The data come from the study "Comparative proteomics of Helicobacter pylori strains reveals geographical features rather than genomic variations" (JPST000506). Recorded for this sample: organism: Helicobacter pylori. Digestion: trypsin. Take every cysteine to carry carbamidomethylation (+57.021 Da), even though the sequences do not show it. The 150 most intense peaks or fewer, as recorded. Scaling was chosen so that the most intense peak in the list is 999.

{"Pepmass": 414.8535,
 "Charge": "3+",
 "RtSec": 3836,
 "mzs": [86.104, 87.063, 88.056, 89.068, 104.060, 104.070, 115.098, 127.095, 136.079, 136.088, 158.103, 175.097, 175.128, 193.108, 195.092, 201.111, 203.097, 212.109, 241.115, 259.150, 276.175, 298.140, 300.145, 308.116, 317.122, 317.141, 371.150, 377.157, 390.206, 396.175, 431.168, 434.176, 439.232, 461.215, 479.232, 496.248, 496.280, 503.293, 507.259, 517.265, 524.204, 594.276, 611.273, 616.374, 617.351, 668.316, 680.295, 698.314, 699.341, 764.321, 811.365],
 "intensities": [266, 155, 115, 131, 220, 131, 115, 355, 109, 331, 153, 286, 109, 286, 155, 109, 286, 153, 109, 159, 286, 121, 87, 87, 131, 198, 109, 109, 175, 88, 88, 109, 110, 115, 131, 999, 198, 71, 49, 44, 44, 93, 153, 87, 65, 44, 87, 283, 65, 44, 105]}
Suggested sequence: AMNPMSDGYTR (almost certain)
Modified residues: none | Formula: C50H79N15O18S2 | Precursor mass error: +17.5 ppm | Matched intensity: 24% | Protein's organism: Helicobacter pylori | Residues the ladder does not order: A1-N3, P4-M5, Y9-R11
Labelled peaks:
| m/z | ion |
|---|---|
| 317.12 | b3 |
| 396.18 | b4-H2O |
| 439.23 | y3 |
| 479.23 | y4-NH3 |
| 496.25 | y4 |
| 611.27 | y5 |
| 680.30 | y6-H2O |
| 698.31 | y6 |